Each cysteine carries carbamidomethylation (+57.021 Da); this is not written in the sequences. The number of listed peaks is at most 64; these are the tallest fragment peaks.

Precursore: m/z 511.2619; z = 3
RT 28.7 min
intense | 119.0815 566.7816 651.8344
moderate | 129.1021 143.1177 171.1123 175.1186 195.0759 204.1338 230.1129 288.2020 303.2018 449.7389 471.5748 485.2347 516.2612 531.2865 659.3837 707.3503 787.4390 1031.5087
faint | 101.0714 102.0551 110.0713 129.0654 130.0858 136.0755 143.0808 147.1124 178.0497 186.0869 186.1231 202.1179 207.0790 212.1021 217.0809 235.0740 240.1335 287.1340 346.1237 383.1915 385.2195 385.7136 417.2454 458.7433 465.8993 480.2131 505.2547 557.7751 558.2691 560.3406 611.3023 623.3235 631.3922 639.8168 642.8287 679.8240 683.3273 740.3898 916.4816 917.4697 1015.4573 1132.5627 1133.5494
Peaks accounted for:
- 175.1186: y1+
- 288.2020: y2+
- 417.2454: y3+
- 531.2865: y4+
- 659.3837: y5+
- 787.4390: y6+
- 916.4816: y7+
- 458.7433: y7++
- 1031.5087: y8+
- 516.2612: y8++
- 1132.5627: y9+
- 566.7816: y9++
- 623.3235: y10++
- 651.8344: y11++
- 230.1129: b2+
- 287.1340: b3+
- 558.2691: b10++
- 385.2195: y6-H2O++
- 385.7136: y6-NH3++
- 449.7389: y7-H2O++
- 557.7751: y9-H2O++
- 642.8287: y11-H2O++
- 707.3503: y12-NH3++
- 212.1021: b2-H2O+
- 383.1915: b4-NH3+
- 202.1179: a2+
- 505.2547: p-H2O+++
- 143.1177: internal GL-CO
- 171.1123: internal GL
- 186.0869: internal QG
- 217.0809: internal TD
- 346.1237: internal TDE
- 101.0714: Q immonium
- 102.0551: E immonium
Peptide call: TQGLTDEQKNEIR
Chance of being right: 99%
Formula: C62H106N20O25 | Intensity explained: 61% | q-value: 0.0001 | Precursor neutral mass: 1530.764 Da | Stretches of unproven order: T1-Q2

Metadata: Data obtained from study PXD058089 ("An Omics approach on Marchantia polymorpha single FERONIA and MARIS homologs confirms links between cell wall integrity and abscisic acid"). Sample from Marchantia polymorpha. Sample details: run type: fraction series; material: thallus with rhizoids; pooled conditions: Tak-1, Tak-2, Mpfer-1, Mpmri-1; extract: strong cation exchange fractionation; fraction: SCX fraction 7. Peptides were produced with trypsin as the protease. Precursors were fragmented using HCD; instrument: Q Exactive Plus.